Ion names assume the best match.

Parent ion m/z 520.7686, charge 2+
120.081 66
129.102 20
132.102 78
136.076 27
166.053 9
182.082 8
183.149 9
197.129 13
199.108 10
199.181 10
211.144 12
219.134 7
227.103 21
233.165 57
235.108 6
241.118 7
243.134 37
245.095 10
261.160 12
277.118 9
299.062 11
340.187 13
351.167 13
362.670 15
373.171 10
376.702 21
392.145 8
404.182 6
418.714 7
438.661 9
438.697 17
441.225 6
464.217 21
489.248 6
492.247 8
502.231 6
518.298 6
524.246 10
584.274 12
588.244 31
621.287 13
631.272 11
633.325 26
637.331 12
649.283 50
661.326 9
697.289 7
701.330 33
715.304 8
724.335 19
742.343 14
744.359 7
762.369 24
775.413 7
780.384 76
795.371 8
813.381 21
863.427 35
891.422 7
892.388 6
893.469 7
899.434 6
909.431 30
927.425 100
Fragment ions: y1 +L 132.102, y7 893.469, b2 +FI 261.160, b4 +KE 518.298, b5 +D 633.325, b7 +FE 909.431, y2-H2O 243.134, b7-H2O 891.422, a2 233.165, int. KED 373.171, int. EDF 392.145, F immonium 120.081
Sequence: FIKEDFEL (99%)
Error: +0.0 ppm; Share of listed intensity explained: 29%; Cleavages seen: 5 of 7; Source protein: Sorting and assembly machinery component 50 homolog (SAMM50, Q9Y512); Organism: Homo sapiens; Measured neutral mass: 1039.523 Da; Order taken from the database: K3-E4, F6-E7

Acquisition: The sample material stems from Homo sapiens. No protease step here; the peptides were measured undigested. Instrument and fragmentation method: Orbitrap Fusion Lumos, HCD.